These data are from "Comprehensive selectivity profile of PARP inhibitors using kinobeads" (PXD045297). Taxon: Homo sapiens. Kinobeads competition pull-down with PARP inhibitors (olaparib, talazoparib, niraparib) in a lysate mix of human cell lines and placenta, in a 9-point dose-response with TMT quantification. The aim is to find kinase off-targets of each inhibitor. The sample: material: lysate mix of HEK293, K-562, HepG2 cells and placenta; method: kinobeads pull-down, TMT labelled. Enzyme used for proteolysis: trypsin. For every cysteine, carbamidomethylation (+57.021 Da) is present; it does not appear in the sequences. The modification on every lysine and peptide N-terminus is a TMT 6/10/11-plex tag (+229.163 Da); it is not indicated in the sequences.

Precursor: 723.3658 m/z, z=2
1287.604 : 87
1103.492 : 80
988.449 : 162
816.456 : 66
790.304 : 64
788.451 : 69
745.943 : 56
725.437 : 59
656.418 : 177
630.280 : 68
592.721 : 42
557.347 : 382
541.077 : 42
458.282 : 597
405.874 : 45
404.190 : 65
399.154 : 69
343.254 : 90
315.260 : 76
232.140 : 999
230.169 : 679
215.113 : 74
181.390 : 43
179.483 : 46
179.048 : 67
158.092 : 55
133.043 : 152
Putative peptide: IDVVCPEGDGR (very strong)
Formula: C57[13C]4H101N16[15N]O21S
Calculated mass: 1444.7183 Da
Intensity explained: 89%
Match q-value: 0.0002
Residues whose order the peaks leave open: P6-E7, G8-D9, G10-R11
Ion assignments: 133.043 is immonium C(cam), 158.092 is y1-17, 215.113 is y2-17, 230.169 is intact tag, 232.140 is y2, 315.260 is a1, 343.254 is b1, 399.154 is int(PEGD), 404.190 is y4, 458.282 is b2, 557.347 is b3, 630.280 is y6, 656.418 is b4, 788.451 is a5, 790.304 is y7, 816.456 is b5, 988.449 is y9, 1103.492 is y10